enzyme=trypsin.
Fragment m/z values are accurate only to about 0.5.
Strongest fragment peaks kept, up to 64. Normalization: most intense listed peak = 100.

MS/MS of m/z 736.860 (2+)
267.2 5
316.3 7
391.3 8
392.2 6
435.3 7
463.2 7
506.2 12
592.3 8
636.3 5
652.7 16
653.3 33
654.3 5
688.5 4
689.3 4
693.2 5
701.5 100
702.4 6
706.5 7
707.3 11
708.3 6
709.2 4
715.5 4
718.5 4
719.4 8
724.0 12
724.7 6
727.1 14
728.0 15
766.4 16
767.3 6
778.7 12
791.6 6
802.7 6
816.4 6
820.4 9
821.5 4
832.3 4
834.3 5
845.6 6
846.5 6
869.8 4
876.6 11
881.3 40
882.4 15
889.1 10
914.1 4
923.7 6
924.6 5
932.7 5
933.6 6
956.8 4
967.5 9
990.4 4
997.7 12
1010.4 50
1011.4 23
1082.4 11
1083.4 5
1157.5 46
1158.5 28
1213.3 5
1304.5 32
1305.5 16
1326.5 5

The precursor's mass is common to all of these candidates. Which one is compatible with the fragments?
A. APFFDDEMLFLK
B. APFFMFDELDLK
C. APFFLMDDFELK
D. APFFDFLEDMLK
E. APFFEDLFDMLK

Option E: APFFEDLFDMLK. In terms of matched b and y ions, the counts are 11 for A, 10 for B, 12 for C, 13 for D and 19 for E.

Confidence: near certain, 99%
Annotation: y3 (391.3), y4 (506.2), y5 (653.3), y6 (766.4), y7 (881.3), y8 (1010.4), y9 (1157.5), y10 (1304.5), y10^2 (652.7), y11^2 (701.5), b4 (463.2), b5 (592.3), b6 (707.3), b7 (820.4), b8 (967.5), b9 (1082.4), b11 (1326.5), y5-NH3 (636.3), a4 (435.3), parent-H2O^2 (728.0), y5 M+1 (654.3), b6 M+1 (708.3), y6 M+1 (767.3), b7 M+1 (821.5), y7 M+1 (882.4), y8 M+1 (1011.4), b9 M+1 (1083.4), y9 M+1 (1158.5), y10 M+1 (1305.5)